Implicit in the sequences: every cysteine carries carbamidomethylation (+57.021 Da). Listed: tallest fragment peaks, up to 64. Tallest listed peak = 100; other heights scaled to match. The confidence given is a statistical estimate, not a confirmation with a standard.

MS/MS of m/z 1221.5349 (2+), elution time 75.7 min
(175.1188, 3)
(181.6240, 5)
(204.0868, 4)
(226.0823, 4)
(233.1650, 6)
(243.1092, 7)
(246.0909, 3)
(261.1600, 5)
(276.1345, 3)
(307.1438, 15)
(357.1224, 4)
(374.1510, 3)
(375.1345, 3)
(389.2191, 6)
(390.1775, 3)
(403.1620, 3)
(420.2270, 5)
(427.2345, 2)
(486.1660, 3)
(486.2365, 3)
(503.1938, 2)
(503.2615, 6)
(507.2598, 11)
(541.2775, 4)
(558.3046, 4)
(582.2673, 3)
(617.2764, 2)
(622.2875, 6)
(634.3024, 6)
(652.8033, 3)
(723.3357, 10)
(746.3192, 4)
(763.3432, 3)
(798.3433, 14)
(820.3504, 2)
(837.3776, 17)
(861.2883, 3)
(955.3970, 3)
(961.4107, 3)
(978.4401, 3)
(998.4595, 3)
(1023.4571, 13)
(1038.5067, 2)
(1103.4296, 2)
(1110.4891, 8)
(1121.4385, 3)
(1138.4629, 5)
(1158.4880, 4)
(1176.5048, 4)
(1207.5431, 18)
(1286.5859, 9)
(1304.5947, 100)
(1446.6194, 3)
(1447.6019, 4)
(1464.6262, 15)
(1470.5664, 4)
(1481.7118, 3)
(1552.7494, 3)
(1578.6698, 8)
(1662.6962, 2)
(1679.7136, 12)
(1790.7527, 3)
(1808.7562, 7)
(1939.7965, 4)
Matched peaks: 307.1438 [y2 +CK], 420.2270 [y3 +L], 507.2598 [y4 +S], 622.2875 [y5 +D], 723.3357 [y6 +T], 837.3776 [y7 +N], 1023.4571 [y8 +W], 1110.4891 [y9 +S], 1207.5431 [y10 +P], 1304.5947 [y11 +P], 652.8033 [y11++], 1464.6262 [y12 +C], 1578.6698 [y13 +N], 1679.7136 [y14 +T], 1808.7562 [y15 +E], 1939.7965 [y16 +M], 261.1600 [b2 +LF], 389.2191 [b3 +Q], 503.2615 [b4 +N], 634.3024 [b5 +M], 763.3432 [b6 +E], 978.4401 [b8 +TN], 1138.4629 [b9 +C], 820.3504 [y7-NH3], 1286.5859 [y11-H2O], 1446.6194 [y12-H2O], 1447.6019 [y12-NH3], 1662.6962 [y14-NH3], 1790.7527 [y15-H2O], 486.2365 [b4-NH3], 617.2764 [b5-NH3], 746.3192 [b6-NH3], 961.4107 [b8-NH3], 1121.4385 [b9-NH3], 233.1650 [a2], 243.1092 [internal QN], 246.0909 [internal NM], 276.1345 [internal FQ], 357.1224 [internal NME-H2O], 374.1510 [internal QNM], 375.1345 [internal NME], 390.1775 [internal FQN], 503.1938 [internal QNME], 582.2673 [internal PPSWN]
Best hit: LFQNMETNCPPSWNTDSLCK
Match probability: 0.99
Chemical formula: C103H156N28O35S3
Mass error: +4.2 ppm
Backbone bonds with an ion: 17 of 19
Order not shown by the fragments: L1-F2, C19-K20

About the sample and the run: The material is from Cricetulus griseus. The sample: strain: CHO-K1GS (non-antibody producing); material: cell pellet; medium: CD FortiCHO with 4 mM L-glutamine; treatment: cycloheximide before harvest; dose: 100 µg/ml for 5 min; time: 96 h (exponential phase). Digestion: trypsin. For these measurements the instrument was Orbitrap Eclipse and fragmentation was done by HCD.